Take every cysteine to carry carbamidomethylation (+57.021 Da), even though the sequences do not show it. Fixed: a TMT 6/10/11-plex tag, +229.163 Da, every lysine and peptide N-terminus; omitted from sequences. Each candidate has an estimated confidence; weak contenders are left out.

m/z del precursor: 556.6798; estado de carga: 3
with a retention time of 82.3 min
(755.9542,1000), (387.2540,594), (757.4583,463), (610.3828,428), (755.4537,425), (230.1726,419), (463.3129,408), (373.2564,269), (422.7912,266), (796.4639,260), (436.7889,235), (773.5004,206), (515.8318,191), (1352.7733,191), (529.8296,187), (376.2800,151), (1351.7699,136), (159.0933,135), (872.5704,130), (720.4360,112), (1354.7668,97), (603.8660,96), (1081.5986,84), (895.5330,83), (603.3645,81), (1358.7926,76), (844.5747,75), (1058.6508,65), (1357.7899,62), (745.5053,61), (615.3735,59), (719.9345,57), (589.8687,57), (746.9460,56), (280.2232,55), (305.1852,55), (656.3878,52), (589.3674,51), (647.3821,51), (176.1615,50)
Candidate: KGEVWFSK
Confidence: secure, 99%
Runners-up: n/a
Modifications: only the fixed ones
Formula: C71[13C]12H129N14[15N]3O18
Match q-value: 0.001
Source protein: Acetyl-CoA acetyltransferase (Dhaf_4531, B8FWN4)
Taxon: Desulfitobacterium hafniense
Residues the ladder does not order: G2-E3
Ions assigned: 159.09: W immonium | 230.17: tag ion | 376.28: y1 | 387.25: b3^2 | 436.79: b4^2 | 463.31: y2 | 529.83: b5^2 | 603.36: b6^2 | 603.87: b6^2 M+1 | 610.38: y3 | 745.51: a3 | 773.50: b3 | 796.46: y4 | 844.57: a4 | 872.57: b4 | 895.53: y5 | 1058.65: b5 | 1081.60: y7

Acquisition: The sample is from Desulfitobacterium hafniense DCB-2. The sample: strain: DCB-2; material: cells; extract: OFF-Gel peptide fraction; fraction: 11. Digestion protease: trypsin. Fragmentation was carried out by HCD, with Orbitrap Fusion Lumos as the instrument.